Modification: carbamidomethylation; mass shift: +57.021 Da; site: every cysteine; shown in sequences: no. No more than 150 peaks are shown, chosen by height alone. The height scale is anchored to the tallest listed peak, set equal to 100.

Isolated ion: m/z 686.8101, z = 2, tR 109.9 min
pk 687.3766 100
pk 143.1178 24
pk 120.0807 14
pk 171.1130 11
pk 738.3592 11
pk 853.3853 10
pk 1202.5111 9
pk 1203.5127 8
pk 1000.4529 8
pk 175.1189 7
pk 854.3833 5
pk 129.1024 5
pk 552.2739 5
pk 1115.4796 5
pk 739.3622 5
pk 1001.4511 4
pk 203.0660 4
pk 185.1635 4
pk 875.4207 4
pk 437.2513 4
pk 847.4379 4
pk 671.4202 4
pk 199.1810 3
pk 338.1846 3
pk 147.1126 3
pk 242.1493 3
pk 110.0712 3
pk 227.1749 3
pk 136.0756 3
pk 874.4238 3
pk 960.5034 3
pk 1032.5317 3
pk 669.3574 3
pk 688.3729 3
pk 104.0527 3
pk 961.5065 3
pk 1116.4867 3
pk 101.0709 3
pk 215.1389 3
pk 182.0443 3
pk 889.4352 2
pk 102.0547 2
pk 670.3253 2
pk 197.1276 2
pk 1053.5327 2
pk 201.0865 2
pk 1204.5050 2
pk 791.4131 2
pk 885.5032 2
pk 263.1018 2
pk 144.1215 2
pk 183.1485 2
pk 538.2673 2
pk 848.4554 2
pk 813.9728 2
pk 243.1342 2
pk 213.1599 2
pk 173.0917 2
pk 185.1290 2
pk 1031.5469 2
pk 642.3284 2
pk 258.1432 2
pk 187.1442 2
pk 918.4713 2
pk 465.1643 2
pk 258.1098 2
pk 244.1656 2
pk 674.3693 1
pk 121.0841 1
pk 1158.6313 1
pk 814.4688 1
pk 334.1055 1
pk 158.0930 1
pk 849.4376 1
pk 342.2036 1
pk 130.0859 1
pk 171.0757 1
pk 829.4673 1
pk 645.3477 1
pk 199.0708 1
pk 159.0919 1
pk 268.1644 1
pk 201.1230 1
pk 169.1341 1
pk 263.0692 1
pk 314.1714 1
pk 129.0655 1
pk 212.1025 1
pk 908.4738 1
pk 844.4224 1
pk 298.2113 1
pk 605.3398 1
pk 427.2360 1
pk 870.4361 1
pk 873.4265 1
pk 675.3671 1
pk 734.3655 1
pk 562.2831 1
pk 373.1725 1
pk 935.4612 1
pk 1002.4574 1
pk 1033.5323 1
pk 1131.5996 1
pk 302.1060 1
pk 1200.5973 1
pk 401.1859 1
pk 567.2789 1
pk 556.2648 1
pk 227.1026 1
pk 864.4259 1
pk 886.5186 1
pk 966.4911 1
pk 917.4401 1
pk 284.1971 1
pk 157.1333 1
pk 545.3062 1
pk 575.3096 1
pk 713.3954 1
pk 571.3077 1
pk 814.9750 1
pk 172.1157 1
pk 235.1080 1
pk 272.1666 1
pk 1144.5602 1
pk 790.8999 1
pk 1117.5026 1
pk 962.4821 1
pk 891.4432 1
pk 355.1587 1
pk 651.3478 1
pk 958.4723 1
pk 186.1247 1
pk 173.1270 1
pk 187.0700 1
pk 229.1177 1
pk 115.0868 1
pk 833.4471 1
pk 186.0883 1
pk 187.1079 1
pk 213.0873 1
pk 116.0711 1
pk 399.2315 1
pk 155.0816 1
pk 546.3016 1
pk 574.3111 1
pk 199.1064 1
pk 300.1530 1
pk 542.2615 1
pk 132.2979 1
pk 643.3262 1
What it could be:
- GLSDFDWDVYR (prob. 99%)
Modified residues: none; Molecular formula: C63H85N15O20; Matched intensity: 36%; Bonds covered: 9 of 10; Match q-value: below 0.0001; Neutral mass: 1371.606 Da; Order not fixed by the main ion series: G1-L2
Fragment ions:
ion	m/z
y1	175.1189
y2	338.1846
y3	437.2513
y4	552.2739
y5	738.3592
y6	853.3853
y7	1000.4529
y8	1115.4796
y9	1202.5111
b2	171.1130
b3	258.1432
b4	373.1725
y1-NH3	158.0930
b4-H2O	355.1587
a2	143.1178
int(LS-CO)	173.1270
int(LS)	201.1230
int(SD)	203.0660
int(DF-CO)	235.1080
int(DF)	263.1018
int(SDFD)	465.1643
Imm-F	120.0807
Imm-Y	136.0756
Imm-W	159.0919
Imm-F iso1	121.0841
a2 iso1	144.1215
b2 iso1	172.1157
y5 iso1	739.3622
y6 iso1	854.3833
y7 iso1	1001.4511
y7 iso2	1002.4574
y8 iso1	1116.4867
y9 iso1	1203.5127

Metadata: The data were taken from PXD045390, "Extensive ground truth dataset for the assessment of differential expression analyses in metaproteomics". The proteins were cleaved with trypsin. Mass spectrometer Orbitrap Exploris 480, fragmentation HCD.